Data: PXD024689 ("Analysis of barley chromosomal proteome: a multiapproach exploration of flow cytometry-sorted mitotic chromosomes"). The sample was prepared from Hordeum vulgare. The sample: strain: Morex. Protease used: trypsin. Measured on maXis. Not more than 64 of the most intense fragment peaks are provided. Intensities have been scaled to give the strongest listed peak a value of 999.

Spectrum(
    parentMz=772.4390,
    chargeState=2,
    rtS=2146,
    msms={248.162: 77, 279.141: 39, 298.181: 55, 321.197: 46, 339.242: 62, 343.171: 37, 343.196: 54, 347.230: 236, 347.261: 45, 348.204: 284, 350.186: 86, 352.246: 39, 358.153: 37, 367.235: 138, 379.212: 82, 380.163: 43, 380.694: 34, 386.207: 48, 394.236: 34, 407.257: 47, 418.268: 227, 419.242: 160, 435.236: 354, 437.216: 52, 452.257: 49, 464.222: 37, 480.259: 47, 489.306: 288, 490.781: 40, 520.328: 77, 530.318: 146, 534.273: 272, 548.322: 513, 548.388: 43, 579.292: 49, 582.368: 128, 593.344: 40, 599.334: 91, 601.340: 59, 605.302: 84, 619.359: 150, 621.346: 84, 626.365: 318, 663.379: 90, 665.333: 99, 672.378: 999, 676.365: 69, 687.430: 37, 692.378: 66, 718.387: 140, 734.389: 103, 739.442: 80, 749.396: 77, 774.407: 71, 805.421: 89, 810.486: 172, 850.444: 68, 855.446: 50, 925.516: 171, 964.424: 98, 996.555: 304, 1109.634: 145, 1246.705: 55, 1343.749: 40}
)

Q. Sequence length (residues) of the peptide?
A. It contains 15 residues.

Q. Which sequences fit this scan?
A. {"TVPHLADAIHAAVTK": "99%"}

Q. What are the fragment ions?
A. 248.162 y2; 347.230 y3; 418.268 y4; 489.306 y5; 626.365 y6; 739.442 y7; 810.486 y8; 925.516 y9; 996.555 y10; 1109.634 y11; 1246.705 y12; 1343.749 y13; 672.378 y13 2+; 298.181 b3; 435.236 b4; 548.322 b5; 619.359 b6; 734.389 b7; 805.421 b8; 599.334 b12 2+; 663.379 y13-H2O 2+; 530.318 b5-H2O; 601.340 b6-H2O; 520.328 a5; 348.204 int PHL; 379.212 int HAAV; 419.242 int PHLA; 437.216 int HLAD; 534.273 int PHLAD

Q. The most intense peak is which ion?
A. The peak at m/z 672.378 is the ion y13 2+, which here means the last 13 residues (PHLADAIHAAVTK), charge 2+.

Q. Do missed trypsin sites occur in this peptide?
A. None.

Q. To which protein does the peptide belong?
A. Aspartate aminotransferase (LOC123444459, A0A8I6Y1B6), residues 443 to 457.

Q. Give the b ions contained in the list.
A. b3, b4, b5, b6, b7, b8 and b12.